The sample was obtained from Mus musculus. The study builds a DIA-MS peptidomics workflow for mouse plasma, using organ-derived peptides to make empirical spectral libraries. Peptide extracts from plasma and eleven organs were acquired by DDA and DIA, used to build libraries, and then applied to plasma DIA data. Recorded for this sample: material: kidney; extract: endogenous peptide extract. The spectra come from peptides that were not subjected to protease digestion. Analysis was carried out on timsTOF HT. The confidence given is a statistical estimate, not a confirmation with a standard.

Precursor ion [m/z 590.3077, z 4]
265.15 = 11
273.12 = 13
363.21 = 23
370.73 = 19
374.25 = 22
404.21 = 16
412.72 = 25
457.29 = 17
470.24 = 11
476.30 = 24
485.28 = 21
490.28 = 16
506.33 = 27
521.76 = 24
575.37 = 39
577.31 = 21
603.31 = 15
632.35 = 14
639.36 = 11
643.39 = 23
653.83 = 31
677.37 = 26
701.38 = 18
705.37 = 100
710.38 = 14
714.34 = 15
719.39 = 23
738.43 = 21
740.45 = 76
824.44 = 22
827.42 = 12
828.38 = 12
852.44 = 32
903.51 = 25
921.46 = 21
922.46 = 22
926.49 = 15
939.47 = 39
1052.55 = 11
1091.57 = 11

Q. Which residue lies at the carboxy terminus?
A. Phenylalanine (F).

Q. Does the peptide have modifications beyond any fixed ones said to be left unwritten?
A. Negative.

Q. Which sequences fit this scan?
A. GYLRSQFSLTNGMYPHKLVF (99%)

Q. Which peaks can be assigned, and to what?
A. y2 (265.15); y4 (506.33); y5 (643.39); y6 (740.45); y6^2 (370.73); y7 (903.51); y9 (1091.57); y10^2 (603.31); y11^2 (653.83); y12^2 (710.38); y14^2 (827.42); b4 (490.28); b5 (577.31); b6 (705.37); b7 (852.44); b8 (939.47); b8^2 (470.24); b9 (1052.55); y12-H2O^2 (701.38); b8-H2O (921.46); a6 (677.37); a7 (824.44); internal-TNG (273.12); internal-PHK (363.21); internal-PHKL (476.30); internal-LRSQ (485.28); internal-PHKLV (575.37); b8-H2O isotope (922.46)

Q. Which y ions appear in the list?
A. y2, y4, y5, y6, y7, y9, y10, y11, y12 and y14.

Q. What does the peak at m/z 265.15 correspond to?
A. The m/z 265.15 peak is y2, meaning the last 2 residues (VF), charge 1+.